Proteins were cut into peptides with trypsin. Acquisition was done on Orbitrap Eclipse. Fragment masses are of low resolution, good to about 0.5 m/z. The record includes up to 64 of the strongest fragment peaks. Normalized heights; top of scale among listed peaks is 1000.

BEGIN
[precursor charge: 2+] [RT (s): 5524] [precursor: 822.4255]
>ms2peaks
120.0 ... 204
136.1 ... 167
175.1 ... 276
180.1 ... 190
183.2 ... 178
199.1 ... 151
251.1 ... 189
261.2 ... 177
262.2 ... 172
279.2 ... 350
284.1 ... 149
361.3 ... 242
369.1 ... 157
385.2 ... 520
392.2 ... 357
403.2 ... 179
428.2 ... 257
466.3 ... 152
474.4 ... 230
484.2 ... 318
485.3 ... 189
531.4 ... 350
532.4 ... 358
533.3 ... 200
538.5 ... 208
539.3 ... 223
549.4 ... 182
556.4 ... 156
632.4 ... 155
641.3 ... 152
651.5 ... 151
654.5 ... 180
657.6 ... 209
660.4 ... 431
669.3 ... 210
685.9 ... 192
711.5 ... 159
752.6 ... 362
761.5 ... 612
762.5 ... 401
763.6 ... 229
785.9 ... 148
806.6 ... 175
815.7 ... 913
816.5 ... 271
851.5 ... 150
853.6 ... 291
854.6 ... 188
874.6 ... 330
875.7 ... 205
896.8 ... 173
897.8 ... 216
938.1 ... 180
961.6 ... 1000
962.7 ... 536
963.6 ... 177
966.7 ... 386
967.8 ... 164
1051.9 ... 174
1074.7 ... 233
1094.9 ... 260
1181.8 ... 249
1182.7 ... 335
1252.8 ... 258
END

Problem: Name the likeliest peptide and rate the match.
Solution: DYLASQLTGYPFLR [99%]

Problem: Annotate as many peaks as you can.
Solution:
y1	175.1
y4	532.4
y6	752.6
y7	853.6
y8	966.7
y8(2+)	484.2
y9	1094.9
y10	1181.8
y11	1252.8
b2	279.2
b3	392.2
b2-H2O	261.2
b6-H2O	660.4
b8-H2O	874.6
a2	251.1
imm(F)	120.0
imm(Y)	136.1
y7+i	854.6
b8-H2O+i	875.7
y8+i	967.8

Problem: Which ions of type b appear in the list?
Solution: b2 and b3.

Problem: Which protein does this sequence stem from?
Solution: Uncharacterized protein (TGME49_230190, A0A125YZ05), residues 190 to 203.

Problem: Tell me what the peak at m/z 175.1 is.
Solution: Ion: y1. m/z: 175.1. Corresponds to the last residue (R), charge 1+.

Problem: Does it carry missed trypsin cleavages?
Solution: None present.